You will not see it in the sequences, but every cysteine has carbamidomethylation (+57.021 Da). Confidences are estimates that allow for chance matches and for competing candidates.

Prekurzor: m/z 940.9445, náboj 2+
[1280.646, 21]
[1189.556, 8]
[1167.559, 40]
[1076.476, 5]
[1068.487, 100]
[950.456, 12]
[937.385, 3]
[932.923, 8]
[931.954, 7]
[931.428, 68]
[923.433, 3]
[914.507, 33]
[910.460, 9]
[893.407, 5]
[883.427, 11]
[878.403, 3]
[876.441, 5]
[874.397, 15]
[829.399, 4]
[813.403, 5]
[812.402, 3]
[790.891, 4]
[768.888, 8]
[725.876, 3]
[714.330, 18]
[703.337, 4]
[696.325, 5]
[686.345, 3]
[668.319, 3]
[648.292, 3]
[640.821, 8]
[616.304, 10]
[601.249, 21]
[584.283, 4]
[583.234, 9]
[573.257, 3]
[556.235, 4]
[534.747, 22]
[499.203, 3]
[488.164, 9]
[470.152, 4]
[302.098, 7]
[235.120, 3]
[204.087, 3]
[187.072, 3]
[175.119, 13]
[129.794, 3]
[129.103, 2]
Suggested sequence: DGEEGLLVHGGNSPTNER - 99%
Modifications: none | Error: +4.5 ppm | Backbone bonds with an ion: 12 of 17 | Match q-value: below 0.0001 | Observed mass: 1879.874 Da
Fragment annotation: 175.119 -> y1; 187.072 -> GE internal; 302.098 -> b3; 470.152 -> b5-H2O; 488.164 -> b5; 534.747 -> y10++; 573.257 -> a6; 583.234 -> b6-H2O; 584.283 -> y11++; 601.249 -> b6; 616.304 -> y5; 640.821 -> y12++; 696.325 -> b7-H2O; 703.337 -> y6; 714.330 -> b7; 725.876 -> y14++; 813.403 -> b8; 874.397 -> y8; 883.427 -> y17++; 931.428 -> y9; 950.456 -> b9; 1068.487 -> y10; 1167.559 -> y11; 1280.646 -> y12

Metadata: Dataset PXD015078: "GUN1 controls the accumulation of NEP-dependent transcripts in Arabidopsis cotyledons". Organism of origin: Arabidopsis thaliana. Recorded for this sample: strain: Col-0; genotype: wild type; material: seedlings (cotyledons); treatment: lincomycin; time: 6 days after sowing; extract: soluble protein fraction. Protein cleavage by trypsin. Spectra were acquired on Q Exactive.